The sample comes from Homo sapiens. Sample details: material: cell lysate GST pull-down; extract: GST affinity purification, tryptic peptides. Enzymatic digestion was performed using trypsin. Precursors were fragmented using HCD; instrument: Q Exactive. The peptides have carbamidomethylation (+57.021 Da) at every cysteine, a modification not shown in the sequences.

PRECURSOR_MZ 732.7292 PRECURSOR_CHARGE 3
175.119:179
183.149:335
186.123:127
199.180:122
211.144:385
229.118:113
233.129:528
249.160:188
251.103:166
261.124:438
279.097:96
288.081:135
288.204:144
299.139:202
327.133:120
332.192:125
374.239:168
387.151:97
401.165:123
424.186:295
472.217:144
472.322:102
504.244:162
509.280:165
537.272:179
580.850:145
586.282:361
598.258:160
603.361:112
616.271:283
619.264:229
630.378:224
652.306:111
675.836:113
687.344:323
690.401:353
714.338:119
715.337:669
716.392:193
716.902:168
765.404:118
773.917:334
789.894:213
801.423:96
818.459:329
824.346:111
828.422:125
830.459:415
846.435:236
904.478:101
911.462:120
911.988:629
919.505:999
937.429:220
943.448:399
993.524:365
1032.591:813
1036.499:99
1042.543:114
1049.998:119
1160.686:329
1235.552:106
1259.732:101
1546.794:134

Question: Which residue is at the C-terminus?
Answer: That is arginine (R).

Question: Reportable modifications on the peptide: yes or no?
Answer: No.

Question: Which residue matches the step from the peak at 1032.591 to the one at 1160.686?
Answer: A residue mass of 128.095, that of lysine (K), matches the observed gap of 128.095.

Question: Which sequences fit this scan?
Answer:
1. LPYYIDGDVKLTQSMAIIR [firm]

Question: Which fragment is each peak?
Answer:
- 175.119: y1 +R
- 288.204: y2 +I
- 472.322: y4 +AI
- 603.361: y5 +M
- 690.401: y6 +S
- 818.459: y7 +Q
- 919.505: y8 +T
- 1032.591: y9 +L
- 1160.686: y10 +K
- 580.850: y10(2+)
- 630.378: y11(2+) +V
- 773.917: y14(2+) +DGD
- 830.459: y15(2+) +I
- 911.988: y16(2+) +Y
- 993.524: y17(2+) +Y
- 211.144: b2 +LP
- 537.272: b4 +YY
- 937.429: b8
- 1036.499: b9 +V
- 801.423: y7-17
- 765.404: y14-17(2+)
- 183.149: a2
- 509.280: a4
- 229.118: ID internal
- 233.129: PY-28 internal
- 261.124: PY internal
- 288.081: DGD internal
- 299.139: YY-28 internal
- 327.133: YY internal
- 387.151: DGDV internal
- 401.165: IDGD internal
- 424.186: PYY internal

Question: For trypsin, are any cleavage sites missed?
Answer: The peptide has 1, after K10.